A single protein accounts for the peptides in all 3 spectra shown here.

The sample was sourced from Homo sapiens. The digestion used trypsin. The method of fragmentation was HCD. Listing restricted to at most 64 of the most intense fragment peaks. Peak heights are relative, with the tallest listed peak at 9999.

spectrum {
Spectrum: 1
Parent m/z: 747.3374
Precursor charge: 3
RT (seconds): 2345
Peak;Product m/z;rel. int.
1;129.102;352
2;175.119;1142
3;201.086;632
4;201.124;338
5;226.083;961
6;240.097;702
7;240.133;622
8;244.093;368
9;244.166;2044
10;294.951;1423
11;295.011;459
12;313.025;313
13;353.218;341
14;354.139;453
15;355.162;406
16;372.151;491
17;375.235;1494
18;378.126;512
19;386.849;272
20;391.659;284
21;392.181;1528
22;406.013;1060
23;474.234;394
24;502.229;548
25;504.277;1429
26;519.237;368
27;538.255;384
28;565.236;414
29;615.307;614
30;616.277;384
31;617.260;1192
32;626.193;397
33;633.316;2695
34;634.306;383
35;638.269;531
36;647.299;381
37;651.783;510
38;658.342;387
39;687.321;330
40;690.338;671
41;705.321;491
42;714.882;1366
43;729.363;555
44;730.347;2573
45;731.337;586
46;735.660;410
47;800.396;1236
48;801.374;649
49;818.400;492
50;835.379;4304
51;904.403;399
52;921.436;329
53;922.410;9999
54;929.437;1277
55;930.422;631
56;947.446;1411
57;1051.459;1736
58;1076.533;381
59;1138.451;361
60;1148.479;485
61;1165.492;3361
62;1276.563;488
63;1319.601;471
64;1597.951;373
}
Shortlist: {"QKDFDIAEQNESSDEESLR": "confident"}
Ions assigned:
- y1, 175.12
- y3, 375.24
- y4, 504.28
- y5, 633.32
- y7, 835.38
- y8, 922.41
- y9, 1051.46
- y10, 1165.49
- b7, 818.40
- b8, 947.45
- b9++, 538.26
- y5-H2O, 615.31
- y8-H2O, 904.40
- y10-NH3, 1148.48
- y11-H2O++, 638.27
- b2-NH3, 240.13
- b3-NH3, 355.16
- b4-NH3, 502.23
- b5-H2O, 616.28
- b5-NH3, 617.26
- b6-H2O, 729.36
- b6-NH3, 730.35
- b7-H2O, 800.40
- b7-NH3, 801.37
- b8-H2O, 929.44
- b8-NH3, 930.42
- internal-AE, 201.09
- internal-SL, 201.12
- internal-NE-H2O, 226.08
- internal-NE, 244.09
- internal-EQN-H2O, 354.14
- internal-EQN, 372.15
- internal-DFD, 378.13

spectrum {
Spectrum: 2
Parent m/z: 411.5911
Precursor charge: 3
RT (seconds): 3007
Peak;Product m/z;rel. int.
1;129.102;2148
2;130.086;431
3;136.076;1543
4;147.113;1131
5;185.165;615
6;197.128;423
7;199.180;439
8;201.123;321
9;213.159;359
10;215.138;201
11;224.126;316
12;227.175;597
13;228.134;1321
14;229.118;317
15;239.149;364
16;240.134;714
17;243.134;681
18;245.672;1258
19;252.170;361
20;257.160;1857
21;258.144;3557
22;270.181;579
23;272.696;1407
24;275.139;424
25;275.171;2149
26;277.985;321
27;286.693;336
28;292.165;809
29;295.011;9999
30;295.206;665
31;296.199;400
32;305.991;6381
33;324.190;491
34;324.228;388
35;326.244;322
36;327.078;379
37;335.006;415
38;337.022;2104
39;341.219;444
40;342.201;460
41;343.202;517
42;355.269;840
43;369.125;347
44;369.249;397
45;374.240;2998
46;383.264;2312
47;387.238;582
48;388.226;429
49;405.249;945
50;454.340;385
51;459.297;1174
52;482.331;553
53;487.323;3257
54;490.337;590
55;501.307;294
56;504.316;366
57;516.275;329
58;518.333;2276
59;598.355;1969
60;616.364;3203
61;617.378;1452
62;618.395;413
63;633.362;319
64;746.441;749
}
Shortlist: {"YKLLVELVQK": "confident"}
Ions assigned:
- y1, 147.11
- y2, 275.17
- y3, 374.24
- y4, 487.32
- y5, 616.36
- b2, 292.17
- b3, 405.25
- b4, 518.33
- b6, 746.44
- y1-H2O, 129.10
- y1-NH3, 130.09
- y2-H2O, 257.16
- y2-NH3, 258.14
- y5-H2O, 598.36
- b2-NH3, 275.14
- b3-H2O, 387.24
- b3-NH3, 388.23
- b4-NH3, 501.31
- a4, 490.34
- internal-LVE-H2O, 324.19
- internal-LLV, 326.24
- internal-LVQ, 341.22
- internal-LVE, 342.20
- internal-KLL, 355.27
- internal-KLLV, 454.34
- immonium Y, 136.08

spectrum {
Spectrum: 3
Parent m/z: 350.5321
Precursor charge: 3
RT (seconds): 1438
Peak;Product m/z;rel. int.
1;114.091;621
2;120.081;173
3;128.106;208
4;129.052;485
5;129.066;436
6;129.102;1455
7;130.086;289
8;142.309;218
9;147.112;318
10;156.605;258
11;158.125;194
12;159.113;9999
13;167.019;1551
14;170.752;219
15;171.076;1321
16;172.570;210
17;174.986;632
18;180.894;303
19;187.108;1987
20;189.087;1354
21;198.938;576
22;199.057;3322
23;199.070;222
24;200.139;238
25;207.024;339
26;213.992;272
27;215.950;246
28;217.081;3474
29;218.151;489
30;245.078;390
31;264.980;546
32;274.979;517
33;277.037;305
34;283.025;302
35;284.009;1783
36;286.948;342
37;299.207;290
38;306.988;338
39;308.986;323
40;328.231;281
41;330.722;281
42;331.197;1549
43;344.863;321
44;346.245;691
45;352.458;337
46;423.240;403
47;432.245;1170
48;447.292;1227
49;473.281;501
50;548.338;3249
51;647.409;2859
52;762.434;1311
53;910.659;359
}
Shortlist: {"SVTDVTTKAK": "confident"}
Ions assigned:
- y1, 147.11
- y2, 218.15
- y3, 346.25
- y4, 447.29
- y5, 548.34
- y6, 647.41
- y7, 762.43
- y8++, 432.25
- b2, 187.11
- y1-H2O, 129.10
- y1-NH3, 130.09
- y2-H2O, 200.14
- y8-H2O++, 423.24
- a2, 159.11
- internal-TD-CO, 189.09
- internal-TD-H2O, 199.07
- internal-TD, 217.08
- internal-TTK, 331.20

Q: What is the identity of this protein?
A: DnaJ homolog subfamily C member 1 (DNAJC1, Q96KC8).

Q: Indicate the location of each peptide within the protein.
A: SVTDVTTKAK (363-372), QKDFDIAEQNESSDEESLR (468-486), YKLLVELVQK (539-548).

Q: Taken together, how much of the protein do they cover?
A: 7% coverage, from 39 of 554 residues.